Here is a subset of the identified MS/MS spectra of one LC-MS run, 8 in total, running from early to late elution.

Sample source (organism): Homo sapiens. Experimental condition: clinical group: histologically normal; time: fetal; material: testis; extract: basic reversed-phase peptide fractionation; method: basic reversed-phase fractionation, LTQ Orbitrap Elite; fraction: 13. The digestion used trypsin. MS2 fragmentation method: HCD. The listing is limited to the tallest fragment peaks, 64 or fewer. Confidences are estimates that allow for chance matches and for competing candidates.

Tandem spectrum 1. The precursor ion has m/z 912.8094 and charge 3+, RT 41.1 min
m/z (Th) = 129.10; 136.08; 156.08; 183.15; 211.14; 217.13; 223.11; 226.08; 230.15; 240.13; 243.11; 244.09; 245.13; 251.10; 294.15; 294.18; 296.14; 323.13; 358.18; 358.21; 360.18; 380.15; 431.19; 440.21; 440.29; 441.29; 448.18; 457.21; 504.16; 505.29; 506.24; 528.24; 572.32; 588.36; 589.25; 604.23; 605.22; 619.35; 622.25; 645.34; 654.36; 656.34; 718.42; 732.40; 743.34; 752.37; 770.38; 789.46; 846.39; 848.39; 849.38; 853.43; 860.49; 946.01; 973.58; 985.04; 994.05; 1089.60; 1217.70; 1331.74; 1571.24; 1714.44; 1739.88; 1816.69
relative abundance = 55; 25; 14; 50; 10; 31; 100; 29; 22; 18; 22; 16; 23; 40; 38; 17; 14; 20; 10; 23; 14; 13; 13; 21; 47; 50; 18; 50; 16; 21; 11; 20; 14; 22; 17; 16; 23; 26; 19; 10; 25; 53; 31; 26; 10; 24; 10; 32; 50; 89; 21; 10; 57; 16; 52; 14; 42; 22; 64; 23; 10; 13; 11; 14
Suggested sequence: SYENQKPPFDAKNPFLAAVTTNRK (prob. 0.90)
Mods: none
Error: +1.2 ppm
Cleavages seen: 11 of 23
Source protein: NADPH--cytochrome P450 reductase (POR, P16435)
Location: 268-291
Taxon: Homo sapiens
Precursor neutral mass: 2735.406 Da
Order not fixed by the main ion series: S1-Y2, N4-Q5, P7-K12, P14-F15, T20-K24
Peaks accounted for:
y5 619.35
y6 718.42
y7 789.46
y8 860.49
y9 973.58
y11 1217.70
y12 1331.74
y18(2+) 994.05
b2 251.10
b3 380.15
b5 622.25
y1-18 129.10
y18-18(2+) 985.04
b5-18 604.23
b5-17 605.22
a2 223.11
internal PFL 358.21
internal PFDA 431.19
internal PPFD 457.21
internal PPFDA 528.24
internal PPFDAK 656.34
immonium Y 136.08

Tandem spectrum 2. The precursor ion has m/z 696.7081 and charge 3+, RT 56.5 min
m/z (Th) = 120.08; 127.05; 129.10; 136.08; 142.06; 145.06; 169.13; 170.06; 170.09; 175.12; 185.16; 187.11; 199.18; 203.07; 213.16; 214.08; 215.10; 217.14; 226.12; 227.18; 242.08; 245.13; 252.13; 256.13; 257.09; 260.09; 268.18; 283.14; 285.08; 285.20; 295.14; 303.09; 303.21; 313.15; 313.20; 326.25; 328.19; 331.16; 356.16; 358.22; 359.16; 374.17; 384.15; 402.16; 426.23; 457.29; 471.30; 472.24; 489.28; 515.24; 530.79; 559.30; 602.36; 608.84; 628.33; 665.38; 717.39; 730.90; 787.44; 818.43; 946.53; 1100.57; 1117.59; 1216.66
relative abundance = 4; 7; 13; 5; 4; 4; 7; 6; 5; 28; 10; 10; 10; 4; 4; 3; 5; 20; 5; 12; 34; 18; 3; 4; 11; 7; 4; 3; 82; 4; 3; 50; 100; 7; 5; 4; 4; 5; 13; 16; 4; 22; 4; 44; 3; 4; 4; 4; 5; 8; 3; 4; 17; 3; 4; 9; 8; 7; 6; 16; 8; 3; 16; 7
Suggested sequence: [Carbamyl]-GSDVIIMLVGNKTDLADKR (prob. 0.99)
Mods: carbamylation on the N-terminus
Error: -1.0 ppm
Cleavages seen: 15 of 18
Precursor neutral mass: 2087.102 Da
Order not fixed by the main ion series: G1-D3, A16-D17
Peaks accounted for:
y1 175.12
y2 303.21
y4 489.28
y5 602.36
y6 717.39
y7 818.43
y8 946.53
y9(2+) 530.79
y10 1117.59
y10(2+) 559.30
y11 1216.66
y11(2+) 608.84
y12(2+) 665.38
y13(2+) 730.90
y14(2+) 787.44
b3 303.09
b4 402.16
b5 515.24
b6 628.33
y2-18 285.20
y10-17 1100.57
b2-18 170.06
b3-18 285.08
b4-18 384.15
a4 374.17
internal VI-28 185.16
internal DV-28 187.11
internal II-28 199.18
internal SD 203.07
internal VI 213.16
internal DV 215.10
internal IM-28 217.14
internal II 227.18
internal IM 245.13
internal VII 326.25
internal DVI 328.19
internal IIM 358.22
internal VIIM 457.29
internal IIML 471.30

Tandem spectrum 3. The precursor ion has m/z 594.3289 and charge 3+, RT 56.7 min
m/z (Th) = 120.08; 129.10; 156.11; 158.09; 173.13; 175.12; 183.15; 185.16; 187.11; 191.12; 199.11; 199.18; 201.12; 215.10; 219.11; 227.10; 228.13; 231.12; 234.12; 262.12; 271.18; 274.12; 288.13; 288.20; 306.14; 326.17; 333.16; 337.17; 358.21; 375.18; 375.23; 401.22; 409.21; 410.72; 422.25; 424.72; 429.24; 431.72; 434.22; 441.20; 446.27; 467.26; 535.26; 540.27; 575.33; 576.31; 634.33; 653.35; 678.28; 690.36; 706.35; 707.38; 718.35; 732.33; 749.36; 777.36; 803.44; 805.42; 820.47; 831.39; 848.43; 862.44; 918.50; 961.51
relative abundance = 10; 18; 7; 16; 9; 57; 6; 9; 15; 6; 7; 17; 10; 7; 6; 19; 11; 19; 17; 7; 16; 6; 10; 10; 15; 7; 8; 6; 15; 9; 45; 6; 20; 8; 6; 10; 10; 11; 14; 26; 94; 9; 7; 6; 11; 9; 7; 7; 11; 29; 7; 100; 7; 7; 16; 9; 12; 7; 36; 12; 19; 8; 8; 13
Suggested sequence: [Carbamyl]-KHPEVDVLINFASLR (prob. 0.99)
Mods: carbamylation on the N-terminus
Error: +1.0 ppm
Cleavages seen: 10 of 14
Source protein: ATP-citrate synthase (ACLY, P53396)
Location: 562-576
Taxon: Homo sapiens
Precursor neutral mass: 1779.965 Da
Order not fixed by the main ion series: K1-E4, N10-F11
Peaks accounted for:
y1 175.12
y2 288.20
y3 375.23
y4 446.27
y6 707.38
y7 820.47
b4 535.26
b5 634.33
b6 749.36
b6(2+) 375.18
b7 848.43
b7(2+) 424.72
b8 961.51
y1-17 158.09
y2-17 271.18
y3-17 358.21
y4-17 429.24
y5-18 575.33
y5-17 576.31
y6-17 690.36
y7-17 803.44
b6-17 732.33
b7-17 831.39
internal SL-28 173.13
internal VD-28 187.11
internal FA-28 191.12
internal PE-28 199.11
internal SL 201.12
internal VD 215.10
internal FA 219.11
internal PE 227.10
internal IN 228.13
internal NF-28 234.12
internal NF 262.12
internal FAS-18 288.13
internal FAS 306.14
internal PEV 326.17
internal NFA 333.16
internal PEVD 441.20
internal PEVDV 540.27
internal PEVDVL 653.35
immonium F 120.08

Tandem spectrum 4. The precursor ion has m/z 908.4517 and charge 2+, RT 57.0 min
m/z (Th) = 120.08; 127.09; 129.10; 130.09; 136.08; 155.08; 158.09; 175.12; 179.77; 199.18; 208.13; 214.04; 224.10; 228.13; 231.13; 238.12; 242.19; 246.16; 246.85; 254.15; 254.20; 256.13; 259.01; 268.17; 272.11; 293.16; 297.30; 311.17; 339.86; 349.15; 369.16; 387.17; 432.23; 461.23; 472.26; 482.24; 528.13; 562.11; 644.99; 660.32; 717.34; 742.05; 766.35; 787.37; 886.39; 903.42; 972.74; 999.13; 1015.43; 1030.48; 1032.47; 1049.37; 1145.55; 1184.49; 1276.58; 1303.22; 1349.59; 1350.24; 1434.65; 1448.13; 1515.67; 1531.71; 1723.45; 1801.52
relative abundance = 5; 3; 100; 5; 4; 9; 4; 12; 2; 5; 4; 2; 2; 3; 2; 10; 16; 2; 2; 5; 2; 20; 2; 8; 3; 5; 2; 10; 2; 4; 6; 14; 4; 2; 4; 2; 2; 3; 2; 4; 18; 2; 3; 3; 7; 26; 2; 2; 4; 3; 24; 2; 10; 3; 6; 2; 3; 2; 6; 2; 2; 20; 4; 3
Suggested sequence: [Carbamyl]-LKPGTMIEWGNNWAR (prob. 0.99)
Mods: carbamylation on the N-terminus
Error: +0.1 ppm
Cleavages seen: 11 of 14
Source protein: Protein NipSnap homolog 1 (NIPSNAP1, Q9BPW8)
Location: 192-206
Taxon: Homo sapiens
Precursor neutral mass: 1814.889 Da
Order not fixed by the main ion series: L1-K2, G4-T5
Peaks accounted for:
y1 175.12
y2 246.16
y3 432.23
y5 660.32
y6 717.34
y7 903.42
y8 1032.47
y9 1145.55
y10 1276.58
y12 1434.65
y13 1531.71
y13(2+) 766.35
y1-17 158.09
y7-17 886.39
y8-17 1015.43
b2-17 268.17
a1 129.10
internal PG-28 127.09
internal PG 155.08
internal PGT-18 238.12
internal PGT 256.13
internal PGTM 387.17

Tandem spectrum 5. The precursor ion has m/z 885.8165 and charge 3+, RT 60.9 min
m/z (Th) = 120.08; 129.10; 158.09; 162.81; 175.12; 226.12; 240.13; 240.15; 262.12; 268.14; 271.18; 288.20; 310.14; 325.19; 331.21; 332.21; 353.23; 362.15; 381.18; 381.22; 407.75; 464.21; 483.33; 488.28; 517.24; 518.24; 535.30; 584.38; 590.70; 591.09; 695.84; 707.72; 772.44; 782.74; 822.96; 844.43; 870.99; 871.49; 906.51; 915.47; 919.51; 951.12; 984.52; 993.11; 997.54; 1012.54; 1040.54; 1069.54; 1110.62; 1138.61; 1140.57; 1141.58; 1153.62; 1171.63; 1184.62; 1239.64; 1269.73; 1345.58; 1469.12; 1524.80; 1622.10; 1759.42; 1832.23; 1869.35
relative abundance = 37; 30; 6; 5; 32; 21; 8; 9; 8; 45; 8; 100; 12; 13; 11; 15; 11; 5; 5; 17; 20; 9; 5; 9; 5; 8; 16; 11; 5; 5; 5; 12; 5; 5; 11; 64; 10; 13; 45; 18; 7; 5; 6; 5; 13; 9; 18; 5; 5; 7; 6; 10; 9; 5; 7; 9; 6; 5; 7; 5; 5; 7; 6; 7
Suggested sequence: [Gln->pyro-Glu]-QRLPGPPDAPGAVFVLGGEGLRAELR (prob. 0.99)
Mods: cyclisation to pyroglutamate on the N-terminus
Error: -0.6 ppm
Cleavages seen: 14 of 25
Source protein: Chronophin (PDXP, Q96GD0)
Location: 98-123
Taxon: Homo sapiens
Precursor neutral mass: 2654.428 Da
Order not fixed by the main ion series: Q1-R2, P4-G5, P7-D8, P10-G11, V15-E19, G20-R22, A23-E24
Peaks accounted for:
y1 175.12
y2 288.20
y4 488.28
y7(2+) 407.75
y12 1269.73
y17(2+) 870.99
y18(2+) 906.51
y20(2+) 1012.54
b2 268.14
b3 381.22
b5 535.30
b8 844.43
b9 915.47
b11 1069.54
b12 1140.57
b13 1239.64
b24(2+) 1184.62
y1-17 158.09
y2-17 271.18
y10-17 1040.54
y11-17 1153.62
b21-18(2+) 997.54
a2 240.15
a3 353.23
internal APG 226.12
internal PPD 310.14
internal PGAV 325.19
internal PPDA 381.18
internal PGPPD 464.21
immonium F 120.08
y17(2+) iso1 871.49

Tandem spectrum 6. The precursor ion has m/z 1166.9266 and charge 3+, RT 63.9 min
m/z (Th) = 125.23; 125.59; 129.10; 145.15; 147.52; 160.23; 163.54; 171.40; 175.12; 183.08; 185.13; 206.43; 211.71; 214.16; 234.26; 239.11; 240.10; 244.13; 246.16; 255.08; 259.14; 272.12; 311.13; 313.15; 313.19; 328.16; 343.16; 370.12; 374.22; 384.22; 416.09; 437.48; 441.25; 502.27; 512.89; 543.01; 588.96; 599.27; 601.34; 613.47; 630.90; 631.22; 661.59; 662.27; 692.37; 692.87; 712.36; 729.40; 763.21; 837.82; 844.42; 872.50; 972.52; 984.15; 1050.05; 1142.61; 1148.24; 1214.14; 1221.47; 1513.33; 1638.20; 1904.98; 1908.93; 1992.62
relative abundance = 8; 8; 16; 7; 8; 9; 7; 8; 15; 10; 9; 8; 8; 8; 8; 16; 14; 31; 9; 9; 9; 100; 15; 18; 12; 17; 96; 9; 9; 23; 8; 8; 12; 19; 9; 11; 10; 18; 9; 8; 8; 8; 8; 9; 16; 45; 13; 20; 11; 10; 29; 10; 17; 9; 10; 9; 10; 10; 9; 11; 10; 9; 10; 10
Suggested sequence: [Carbamyl]-DIAQQLQATC[Carbamidomethyl]TSLGSSIQGLPTNVKDQVQQAR (prob. 0.90)
Mods: carbamylation on the N-terminus and carbamidomethylation on C10
Error: +1.3 ppm
Cleavages seen: 13 of 31
Source protein: Perilipin-3 (PLIN3, O60664)
Location: 332-363
Taxon: Homo sapiens
Precursor neutral mass: 3497.758 Da
Order not fixed by the main ion series: D1-I2, Q7-L20, P21-V24
Peaks accounted for:
y1 175.12
y2 246.16
y3 374.22
y4 502.27
y5 601.34
y6 729.40
y7 844.42
y8 972.52
y12(2+) 692.37
b2 272.12
b3 343.16
b5 599.27
b6 712.36
a2 244.13
internal IA 185.13
internal PTN 313.15
internal IAQ 313.19
internal AQQ 328.16
internal IAQQ 441.25

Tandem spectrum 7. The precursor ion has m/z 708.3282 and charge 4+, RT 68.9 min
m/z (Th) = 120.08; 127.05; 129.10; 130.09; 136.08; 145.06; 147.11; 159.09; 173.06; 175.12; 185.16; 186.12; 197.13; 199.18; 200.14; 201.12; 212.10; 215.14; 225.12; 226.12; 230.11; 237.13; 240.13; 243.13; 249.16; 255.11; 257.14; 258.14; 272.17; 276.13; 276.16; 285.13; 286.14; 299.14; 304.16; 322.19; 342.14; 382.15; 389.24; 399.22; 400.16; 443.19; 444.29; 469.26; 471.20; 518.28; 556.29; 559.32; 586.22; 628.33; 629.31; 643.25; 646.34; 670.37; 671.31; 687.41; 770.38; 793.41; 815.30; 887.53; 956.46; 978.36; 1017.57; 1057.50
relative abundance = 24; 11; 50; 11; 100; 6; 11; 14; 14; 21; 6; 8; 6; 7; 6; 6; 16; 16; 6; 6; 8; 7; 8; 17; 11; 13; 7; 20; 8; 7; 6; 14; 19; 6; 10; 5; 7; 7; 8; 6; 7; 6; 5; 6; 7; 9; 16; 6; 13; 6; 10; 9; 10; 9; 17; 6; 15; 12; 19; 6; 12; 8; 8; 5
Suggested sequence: HFDADGN[Deamidated]GYIEGKELENFFQELEK (prob. 0.99)
Mods: deamidation on N7
Error: +2.4 ppm
Cleavages seen: 13 of 23
Source protein: Calretinin (CALB2, P22676)
Location: 27-50
Taxon: Homo sapiens
Precursor neutral mass: 2829.284 Da
Order not fixed by the main ion series: H1-F2, N7-G8, I10-F18
Peaks accounted for:
y1 147.11
y2 276.16
y3 389.24
y4 518.28
y5 646.34
y6 793.41
b2 285.13
b3 400.16
b4 471.20
b5 586.22
b6 643.25
b8 815.30
b9 978.36
y1-18 129.10
y1-17 130.09
y2-18 258.14
y5-18 628.33
y5-17 629.31
b3-18 382.15
a2 257.14
internal DG-28 145.06
internal DG 173.06
internal GK 186.12
internal IE-28 215.14
internal IE-18 225.12
internal IE 243.13
internal FQ 276.13
immonium F 120.08
immonium Y 136.08

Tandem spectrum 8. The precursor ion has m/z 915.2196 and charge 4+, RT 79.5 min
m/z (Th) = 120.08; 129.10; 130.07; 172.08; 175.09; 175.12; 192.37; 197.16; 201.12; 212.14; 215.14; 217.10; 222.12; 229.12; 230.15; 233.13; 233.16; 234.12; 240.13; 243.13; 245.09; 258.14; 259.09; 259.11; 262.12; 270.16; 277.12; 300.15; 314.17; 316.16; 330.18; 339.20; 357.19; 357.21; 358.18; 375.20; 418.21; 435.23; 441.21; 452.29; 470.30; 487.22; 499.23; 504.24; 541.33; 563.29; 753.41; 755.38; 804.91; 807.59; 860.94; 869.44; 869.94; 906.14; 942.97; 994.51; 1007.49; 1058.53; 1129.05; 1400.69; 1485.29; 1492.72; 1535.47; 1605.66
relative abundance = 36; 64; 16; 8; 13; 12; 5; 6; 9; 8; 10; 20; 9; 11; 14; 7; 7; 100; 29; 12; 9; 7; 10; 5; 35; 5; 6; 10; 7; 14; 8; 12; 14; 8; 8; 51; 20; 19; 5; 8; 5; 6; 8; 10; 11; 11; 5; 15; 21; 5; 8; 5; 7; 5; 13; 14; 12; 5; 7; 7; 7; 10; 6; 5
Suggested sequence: NFIEKVEALTKEELEFEVPFRDLGFNGAPYR (prob. 0.90)
Mods: none
Error: -0.6 ppm
Cleavages seen: 13 of 30
Source protein: FACT complex subunit SPT16 (SUPT16H, Q9Y5B9)
Location: 782-812
Taxon: Homo sapiens
Precursor neutral mass: 3656.849 Da
Order not fixed by the main ion series: N1-F2, K5-L14, P19-D22, G24-N26, G27-A28, P29-Y30
Peaks accounted for:
y1 175.12
y3 435.23
y5 563.29
y8(2+) 441.21
y9 994.51
y13(2+) 755.38
y14(2+) 804.91
y15(2+) 869.44
y16(2+) 942.97
y17(2+) 1007.49
b2 262.12
b3 375.20
b4 504.24
y3-17 418.21
y13-17 1492.72
y15-17(2+) 860.94
b2-17 245.09
b3-18 357.19
b3-17 358.18
b4-17 487.22
a2 234.12
internal VE-28 201.12
internal TK-18 212.14
internal LT 215.14
internal VE 229.12
internal TK 230.15
internal EK-18 240.13
internal IE 243.13
internal EK 258.14
internal EE 259.09
internal EF-18 259.11
internal EF 277.12
internal VEA 300.15
internal EAL 314.17
internal EKV-18 339.20
internal EKV 357.21
internal IEKV 470.30
immonium F 120.08
y15(2+) iso1 869.94